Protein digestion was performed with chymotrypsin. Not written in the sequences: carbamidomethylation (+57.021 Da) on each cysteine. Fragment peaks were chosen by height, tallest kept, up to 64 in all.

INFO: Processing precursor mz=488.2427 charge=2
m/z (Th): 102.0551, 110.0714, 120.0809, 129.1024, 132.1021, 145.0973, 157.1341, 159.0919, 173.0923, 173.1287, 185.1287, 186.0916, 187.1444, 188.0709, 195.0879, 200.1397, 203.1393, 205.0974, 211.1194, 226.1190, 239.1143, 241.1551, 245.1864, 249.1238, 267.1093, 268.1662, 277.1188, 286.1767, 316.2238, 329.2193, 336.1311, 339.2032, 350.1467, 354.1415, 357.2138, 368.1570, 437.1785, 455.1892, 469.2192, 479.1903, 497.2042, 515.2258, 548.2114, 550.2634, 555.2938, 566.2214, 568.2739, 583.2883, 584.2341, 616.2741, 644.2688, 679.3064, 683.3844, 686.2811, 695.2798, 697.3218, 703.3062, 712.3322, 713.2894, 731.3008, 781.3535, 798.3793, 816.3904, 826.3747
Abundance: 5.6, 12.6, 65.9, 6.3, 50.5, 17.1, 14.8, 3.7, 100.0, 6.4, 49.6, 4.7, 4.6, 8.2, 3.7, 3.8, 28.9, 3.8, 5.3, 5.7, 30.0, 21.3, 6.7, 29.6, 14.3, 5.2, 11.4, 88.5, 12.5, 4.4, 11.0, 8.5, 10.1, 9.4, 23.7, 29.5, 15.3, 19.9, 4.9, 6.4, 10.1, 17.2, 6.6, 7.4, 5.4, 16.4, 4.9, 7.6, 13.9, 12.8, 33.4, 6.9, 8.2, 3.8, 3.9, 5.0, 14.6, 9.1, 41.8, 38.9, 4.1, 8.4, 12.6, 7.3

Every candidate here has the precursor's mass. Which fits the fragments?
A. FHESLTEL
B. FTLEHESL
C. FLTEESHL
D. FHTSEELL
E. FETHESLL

E fits best.

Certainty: 99%
Peak labels: 132.1021 [y1]; 245.1864 [y2]; 277.1188 [b2]; 515.2258 [b4]; 644.2688 [b5]; 731.3008 [b6]; 713.2894 [b6-18]; 826.3747 [b7-18]; 249.1238 [a2]; 616.2741 [a5]; 703.3062 [a6]; 336.1311 [int HES-18]; 350.1467 [int ETH-18]; 354.1415 [int HES]; 368.1570 [int ETH]; 455.1892 [int THES]; 102.0551 [imm(E)]; 110.0714 [imm(H)]; 120.0809 [imm(F)]